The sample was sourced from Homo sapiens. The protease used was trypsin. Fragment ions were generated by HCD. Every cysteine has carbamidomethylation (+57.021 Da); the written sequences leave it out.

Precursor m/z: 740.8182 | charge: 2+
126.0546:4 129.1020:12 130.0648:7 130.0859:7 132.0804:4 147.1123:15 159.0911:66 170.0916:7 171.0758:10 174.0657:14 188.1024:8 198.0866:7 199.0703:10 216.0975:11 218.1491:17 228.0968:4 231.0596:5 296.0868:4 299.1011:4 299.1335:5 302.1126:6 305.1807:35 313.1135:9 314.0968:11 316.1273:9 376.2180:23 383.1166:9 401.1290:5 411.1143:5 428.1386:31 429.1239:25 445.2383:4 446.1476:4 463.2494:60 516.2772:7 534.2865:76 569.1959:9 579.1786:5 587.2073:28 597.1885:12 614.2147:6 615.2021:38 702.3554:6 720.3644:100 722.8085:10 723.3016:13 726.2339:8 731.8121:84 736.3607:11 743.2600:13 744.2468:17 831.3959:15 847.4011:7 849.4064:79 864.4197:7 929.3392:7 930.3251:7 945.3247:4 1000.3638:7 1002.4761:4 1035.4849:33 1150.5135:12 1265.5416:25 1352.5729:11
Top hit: QSDDWQ[Deamidated]WASASAK - 0.99
Molecular formula: C64H89N17O24; Mass error: -3.2 ppm; Cleavages seen: 12 of 12; Neutral mass: 1479.622 Da
Fragment ions:
126.0546 4 n/a
129.1020 12 y1-H2O
130.0648 7 n/a
130.0859 7 y1-NH3
132.0804 4 n/a
147.1123 15 y1
159.0911 66 imm W
170.0916 7 n/a
171.0758 10 n/a
174.0657 14 n/a
188.1024 8 a2
198.0866 7 b2-H2O
199.0703 10 b2-NH3
216.0975 11 b2
218.1491 17 y2
228.0968 4 n/a
231.0596 5 int DD
296.0868 4 n/a
299.1011 4 n/a
299.1335 5 n/a
302.1126 6 int DW
305.1807 35 y3
313.1135 9 b3-H2O
314.0968 11 b3-NH3
316.1273 9 int WQ[Deamidated]
376.2180 23 y4
383.1166 9 n/a
401.1290 5 n/a
411.1143 5 n/a
428.1386 31 b4-H2O
429.1239 25 b4-NH3
445.2383 4 y5-H2O
446.1476 4 b4
463.2494 60 y5
516.2772 7 y6-H2O
534.2865 76 y6
569.1959 9 n/a
579.1786 5 n/a
587.2073 28 n/a
597.1885 12 n/a
614.2147 6 b5-H2O
615.2021 38 b5-NH3
702.3554 6 y7-H2O
720.3644 100 y7
722.8085 10 n/a
723.3016 13 n/a
726.2339 8 n/a
731.8121 84 precursor-H2O(2+)
736.3607 11 n/a
743.2600 13 b6-H2O
744.2468 17 b6-NH3
831.3959 15 y8-H2O
847.4011 7 n/a
849.4064 79 y8
864.4197 7 n/a
929.3392 7 b7-H2O
930.3251 7 b7-NH3
945.3247 4 n/a
1000.3638 7 n/a
1002.4761 4 n/a
1035.4849 33 y9
1150.5135 12 y10
1265.5416 25 y11
1352.5729 11 y12